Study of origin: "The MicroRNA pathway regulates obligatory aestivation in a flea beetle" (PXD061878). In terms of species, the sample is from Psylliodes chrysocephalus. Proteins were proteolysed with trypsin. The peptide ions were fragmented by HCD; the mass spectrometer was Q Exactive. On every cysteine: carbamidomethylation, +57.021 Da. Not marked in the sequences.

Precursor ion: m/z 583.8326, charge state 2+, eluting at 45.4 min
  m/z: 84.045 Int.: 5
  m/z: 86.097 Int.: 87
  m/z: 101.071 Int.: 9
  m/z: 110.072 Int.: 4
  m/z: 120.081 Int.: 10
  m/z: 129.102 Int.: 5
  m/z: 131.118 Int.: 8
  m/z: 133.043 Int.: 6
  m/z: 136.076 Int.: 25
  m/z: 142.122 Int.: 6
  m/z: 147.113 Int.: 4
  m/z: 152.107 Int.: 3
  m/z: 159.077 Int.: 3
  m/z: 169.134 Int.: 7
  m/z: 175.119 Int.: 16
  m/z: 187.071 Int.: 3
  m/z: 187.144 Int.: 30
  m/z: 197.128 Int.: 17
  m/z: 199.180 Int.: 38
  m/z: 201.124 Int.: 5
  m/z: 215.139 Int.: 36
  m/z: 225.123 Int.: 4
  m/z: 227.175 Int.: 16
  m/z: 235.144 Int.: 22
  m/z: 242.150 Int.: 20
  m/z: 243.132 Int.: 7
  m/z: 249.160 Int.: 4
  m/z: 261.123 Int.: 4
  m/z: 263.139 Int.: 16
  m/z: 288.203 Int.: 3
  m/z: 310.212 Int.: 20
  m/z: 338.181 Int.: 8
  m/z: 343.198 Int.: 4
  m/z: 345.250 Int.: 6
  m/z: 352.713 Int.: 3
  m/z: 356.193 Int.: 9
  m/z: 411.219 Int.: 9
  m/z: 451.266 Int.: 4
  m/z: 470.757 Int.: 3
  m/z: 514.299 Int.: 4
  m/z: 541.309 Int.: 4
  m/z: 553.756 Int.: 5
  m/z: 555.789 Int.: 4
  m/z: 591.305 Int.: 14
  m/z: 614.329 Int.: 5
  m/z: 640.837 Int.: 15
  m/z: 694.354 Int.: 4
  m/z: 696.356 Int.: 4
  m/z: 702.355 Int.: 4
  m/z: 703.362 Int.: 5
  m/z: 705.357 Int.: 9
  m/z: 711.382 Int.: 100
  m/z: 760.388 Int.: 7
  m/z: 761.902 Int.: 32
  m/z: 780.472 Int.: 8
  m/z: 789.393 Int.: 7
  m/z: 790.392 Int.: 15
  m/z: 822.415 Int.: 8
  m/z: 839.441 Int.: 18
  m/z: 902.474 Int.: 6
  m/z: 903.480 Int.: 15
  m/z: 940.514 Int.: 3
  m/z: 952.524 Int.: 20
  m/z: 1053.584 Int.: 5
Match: LTLQPYIYR
Reliability: 0.99
Theoretical neutral mass: 1165.6495 Da; Matched intensity: 55%; Bonds covered: 7 of 8; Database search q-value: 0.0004; Source protein: Peptidase M3A/M3B catalytic domain-containing protein (PSYICH_LOCUS12174, A0A9P0CY59); Protein positions: 251-259
Peaks accounted for:
| m/z | ion |
|---|---|
| 84.045 | imm. Q-NH3 |
| 86.097 | imm. L/I |
| 101.071 | imm. Q |
| 136.076 | imm. Y |
| 175.119 | y1 |
| 187.144 | a2 |
| 197.128 | b2-H2O |
| 215.139 | b2 |
| 242.150 | int. LQ |
| 261.123 | int. PY |
| 310.212 | b3-H2O |
| 338.181 | y2 |
| 343.198 | int. TLQ |
| 356.193 | y5(2+) |
| 451.266 | y3 |
| 614.329 | y4 |
| 694.354 | y5-NH3 |
| 711.382 | y5 |
| 822.415 | y6-NH3 |
| 839.441 | y6 |
| 952.524 | y7 |